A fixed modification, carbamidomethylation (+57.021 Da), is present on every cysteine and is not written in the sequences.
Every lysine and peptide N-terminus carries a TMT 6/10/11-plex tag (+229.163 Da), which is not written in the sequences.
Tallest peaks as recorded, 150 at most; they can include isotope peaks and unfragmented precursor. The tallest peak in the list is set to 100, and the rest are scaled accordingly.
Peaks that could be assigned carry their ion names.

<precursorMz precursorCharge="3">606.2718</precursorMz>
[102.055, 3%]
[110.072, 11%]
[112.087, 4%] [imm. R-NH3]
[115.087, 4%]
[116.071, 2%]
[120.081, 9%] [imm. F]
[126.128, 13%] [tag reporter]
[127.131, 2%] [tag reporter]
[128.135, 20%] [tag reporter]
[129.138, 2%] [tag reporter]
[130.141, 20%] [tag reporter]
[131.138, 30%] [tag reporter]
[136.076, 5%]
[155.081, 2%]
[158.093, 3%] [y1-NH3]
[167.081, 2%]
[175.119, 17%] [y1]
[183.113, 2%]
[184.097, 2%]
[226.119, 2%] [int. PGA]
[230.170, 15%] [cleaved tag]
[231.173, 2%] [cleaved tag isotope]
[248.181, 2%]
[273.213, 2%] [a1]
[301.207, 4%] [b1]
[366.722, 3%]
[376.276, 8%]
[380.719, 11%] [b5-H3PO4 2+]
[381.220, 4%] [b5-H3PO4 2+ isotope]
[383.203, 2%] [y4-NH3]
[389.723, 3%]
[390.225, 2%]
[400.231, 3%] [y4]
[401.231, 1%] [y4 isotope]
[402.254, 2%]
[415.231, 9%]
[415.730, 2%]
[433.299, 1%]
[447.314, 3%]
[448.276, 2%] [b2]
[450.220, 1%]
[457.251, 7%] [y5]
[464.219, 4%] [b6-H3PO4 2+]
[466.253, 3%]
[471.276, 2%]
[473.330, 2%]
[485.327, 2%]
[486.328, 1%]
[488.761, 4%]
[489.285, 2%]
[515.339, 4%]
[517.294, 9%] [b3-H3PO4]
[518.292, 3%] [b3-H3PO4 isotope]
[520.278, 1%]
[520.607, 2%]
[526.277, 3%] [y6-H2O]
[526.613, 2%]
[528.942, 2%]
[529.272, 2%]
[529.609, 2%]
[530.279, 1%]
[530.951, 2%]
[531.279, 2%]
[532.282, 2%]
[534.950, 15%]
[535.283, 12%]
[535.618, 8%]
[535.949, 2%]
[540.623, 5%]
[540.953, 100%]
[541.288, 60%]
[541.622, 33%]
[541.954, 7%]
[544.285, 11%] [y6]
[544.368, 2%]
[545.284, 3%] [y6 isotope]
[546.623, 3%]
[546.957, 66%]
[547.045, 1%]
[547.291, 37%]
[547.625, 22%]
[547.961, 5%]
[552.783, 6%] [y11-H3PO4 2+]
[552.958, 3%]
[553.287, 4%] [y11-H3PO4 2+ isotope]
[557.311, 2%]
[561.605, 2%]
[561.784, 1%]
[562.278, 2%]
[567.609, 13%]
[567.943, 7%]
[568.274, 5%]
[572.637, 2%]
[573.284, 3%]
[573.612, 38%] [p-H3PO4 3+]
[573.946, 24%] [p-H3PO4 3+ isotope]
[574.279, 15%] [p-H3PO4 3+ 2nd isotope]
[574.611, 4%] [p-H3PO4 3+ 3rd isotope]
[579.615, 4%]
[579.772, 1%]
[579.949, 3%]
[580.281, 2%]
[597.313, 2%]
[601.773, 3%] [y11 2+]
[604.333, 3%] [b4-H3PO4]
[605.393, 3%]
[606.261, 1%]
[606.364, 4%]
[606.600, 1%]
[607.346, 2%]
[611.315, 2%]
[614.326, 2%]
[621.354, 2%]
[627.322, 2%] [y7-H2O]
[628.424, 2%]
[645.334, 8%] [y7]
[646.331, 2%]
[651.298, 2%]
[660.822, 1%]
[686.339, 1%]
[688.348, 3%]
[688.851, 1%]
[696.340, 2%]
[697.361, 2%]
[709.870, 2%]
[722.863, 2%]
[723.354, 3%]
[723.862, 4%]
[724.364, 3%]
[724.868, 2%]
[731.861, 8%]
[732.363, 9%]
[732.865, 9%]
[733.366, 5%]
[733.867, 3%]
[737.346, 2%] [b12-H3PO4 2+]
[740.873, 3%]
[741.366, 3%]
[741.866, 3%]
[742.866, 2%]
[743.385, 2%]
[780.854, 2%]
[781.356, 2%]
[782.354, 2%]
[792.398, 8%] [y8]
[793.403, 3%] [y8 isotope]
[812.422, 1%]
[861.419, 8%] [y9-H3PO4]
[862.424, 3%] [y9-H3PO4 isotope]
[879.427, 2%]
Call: AFS(+79.97)SRS(+79.97)FTSGPGAR
Assignment confidence: 95%
Competing matches: none
Modified residues: phosphorylation on S3 and phosphorylation on S6; Chemical formula: C69[13C]4H116N21[15N]O28P2; Calculated mass: 1815.7909 Da; Backbone bonds with an ion: 9 of 13; Taxon: Mus musculus; Observed mass: 1815.794 Da; Stretches of unproven order: S4-S6, P11-A13

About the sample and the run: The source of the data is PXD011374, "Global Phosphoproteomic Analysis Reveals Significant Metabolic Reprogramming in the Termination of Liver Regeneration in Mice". The sample was taken from Mus musculus. Liver lysed in 8 M urea, reduced, alkylated and trypsin-digested. Peptides TMT-labelled and pooled, fractionated by high-pH reverse-phase HPLC into 12 fractions, IMAC phosphopeptide enrichment, then LC-MS/MS on a Q Exactive Plus. Conditions of this sample: material: liver; extract: phosphopeptides (IMAC enrichment). enzyme=trypsin. Acquisition: HCD on Q Exactive Plus.